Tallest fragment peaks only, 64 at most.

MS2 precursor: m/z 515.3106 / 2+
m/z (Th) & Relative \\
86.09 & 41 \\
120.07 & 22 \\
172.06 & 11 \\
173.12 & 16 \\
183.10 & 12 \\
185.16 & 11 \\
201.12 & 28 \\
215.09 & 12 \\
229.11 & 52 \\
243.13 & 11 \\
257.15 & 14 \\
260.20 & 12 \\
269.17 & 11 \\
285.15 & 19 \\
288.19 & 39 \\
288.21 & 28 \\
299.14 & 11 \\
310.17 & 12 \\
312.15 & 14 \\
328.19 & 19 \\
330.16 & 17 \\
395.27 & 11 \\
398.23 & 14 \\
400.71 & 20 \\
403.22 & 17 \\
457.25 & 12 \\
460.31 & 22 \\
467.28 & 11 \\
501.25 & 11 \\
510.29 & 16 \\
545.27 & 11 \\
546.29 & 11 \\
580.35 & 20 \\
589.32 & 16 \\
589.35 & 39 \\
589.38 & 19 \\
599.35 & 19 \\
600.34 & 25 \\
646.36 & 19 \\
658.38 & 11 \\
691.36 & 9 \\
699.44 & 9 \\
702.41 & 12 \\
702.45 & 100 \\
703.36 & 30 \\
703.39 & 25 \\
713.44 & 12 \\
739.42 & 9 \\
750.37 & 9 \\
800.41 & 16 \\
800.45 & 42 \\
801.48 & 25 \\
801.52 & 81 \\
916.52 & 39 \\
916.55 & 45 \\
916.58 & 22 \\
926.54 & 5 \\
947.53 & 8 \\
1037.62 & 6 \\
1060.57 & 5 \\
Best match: LDVLESLIK
Posterior probability: 0.99
Formula: C47H84N10O15
Calculated monoisotopic mass: 1028.6118 Da
Error: -5.0 ppm
Bonds covered: 5 of 8
Species: Homo sapiens
Measured neutral mass: 1028.607 Da
Annotation:
y2: 260.20
b3-H2O: 310.17
b3: 328.19
y4: 460.31
y5: 589.35
y6: 702.45
y8: 916.55

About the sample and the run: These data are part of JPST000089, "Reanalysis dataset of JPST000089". Sample from Homo sapiens. Peptides were identified with three search engines combined by a search-engine-independent score at 1% false discovery rate. Runs appear to be repeated analyses of one cell line without experimental groups. Fibroblast protein digest analysed without prefractionation on a 2 m monolithic silica C18 capillary column, TripleTOF 5600; searched with ProteinPilot, X!Tandem and Comet against UniProt/Swiss-Prot human, 1% FDR by target-decoy. Sample conditions: strain: TIG-120; material: dermal fibroblast cells. Enzyme: trypsin. Spectra from TripleTOF 5600.